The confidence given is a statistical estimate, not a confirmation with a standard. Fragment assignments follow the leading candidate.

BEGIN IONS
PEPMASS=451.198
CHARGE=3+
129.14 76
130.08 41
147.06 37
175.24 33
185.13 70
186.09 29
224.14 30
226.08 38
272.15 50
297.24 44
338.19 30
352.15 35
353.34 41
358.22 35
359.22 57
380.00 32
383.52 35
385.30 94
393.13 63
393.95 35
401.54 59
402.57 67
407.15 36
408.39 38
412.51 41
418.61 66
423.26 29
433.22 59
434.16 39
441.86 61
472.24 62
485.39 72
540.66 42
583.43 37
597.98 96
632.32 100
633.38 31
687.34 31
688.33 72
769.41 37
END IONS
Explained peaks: y1 = 175.24; y2 = 272.15; y3 = 359.22; y4 = 472.24; y5 = 632.32; y6 = 769.41; y6^2+ = 385.30; y7^2+ = 441.86; y8^2+ = 485.39; p-H3PO4^3+ = 418.61; y5 isotope = 633.38
Best candidate: S[Phospho]SQSLHC[Carbamidomethyl]LSPR
Reliability: toss-up, 50%
Alternative assignments: SS[Phospho]QSLHC[Carbamidomethyl]LSPR [toss-up, 45%]
The site of the modification is ambiguous.
Neutral mass: 1350.572 Da

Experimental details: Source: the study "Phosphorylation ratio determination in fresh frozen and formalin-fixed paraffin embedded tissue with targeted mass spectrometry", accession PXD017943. The sample comes from Homo sapiens. The sample: material: fresh frozen brain tissue; clinical group: normal brain. Tandem mass spectra were obtained on Orbitrap Fusion Lumos. MS2 resolution: low (0.5 m/z tolerance).